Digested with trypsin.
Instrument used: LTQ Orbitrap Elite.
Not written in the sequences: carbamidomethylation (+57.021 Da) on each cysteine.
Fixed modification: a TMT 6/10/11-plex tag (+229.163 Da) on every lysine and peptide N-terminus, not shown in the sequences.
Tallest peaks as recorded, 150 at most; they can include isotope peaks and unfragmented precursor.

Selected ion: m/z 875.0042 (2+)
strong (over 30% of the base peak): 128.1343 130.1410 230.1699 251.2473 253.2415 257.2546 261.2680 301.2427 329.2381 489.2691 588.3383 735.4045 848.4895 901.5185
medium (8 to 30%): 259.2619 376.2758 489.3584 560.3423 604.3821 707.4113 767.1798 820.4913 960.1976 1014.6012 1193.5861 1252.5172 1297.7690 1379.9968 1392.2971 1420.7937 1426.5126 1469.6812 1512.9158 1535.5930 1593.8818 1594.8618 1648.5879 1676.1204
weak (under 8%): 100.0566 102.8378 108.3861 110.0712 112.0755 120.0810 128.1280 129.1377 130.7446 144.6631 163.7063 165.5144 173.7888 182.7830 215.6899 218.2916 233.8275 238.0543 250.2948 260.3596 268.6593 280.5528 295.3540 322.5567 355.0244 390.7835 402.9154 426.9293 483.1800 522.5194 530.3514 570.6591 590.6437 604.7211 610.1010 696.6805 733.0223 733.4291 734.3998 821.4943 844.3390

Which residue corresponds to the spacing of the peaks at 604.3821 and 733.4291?
gap=129.0470; residue=glutamate (E); residue mass=129.0426

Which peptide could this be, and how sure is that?
  VCVFIPAEDLK | 99%

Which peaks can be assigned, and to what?
376.2758 is y1, 489.3584 is y2, 604.3821 is y3, 733.4291 is y4, 901.5185 is y6, 1014.6012 is y7, 329.2381 is b1, 489.2691 is b2, 588.3383 is b3, 735.4045 is b4, 848.4895 is b5, 301.2427 is a1, 560.3423 is a3, 707.4113 is a4, 820.4913 is a5, 120.0810 is Imm-F, 230.1699 is whole tag, 128.1280 is reporter, 128.1343 is reporter, 129.1377 is reporter, 130.1410 is reporter, 821.4943 is a5+i

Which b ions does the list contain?
b1, b2, b3, b4 and b5.

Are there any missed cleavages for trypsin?
It has none.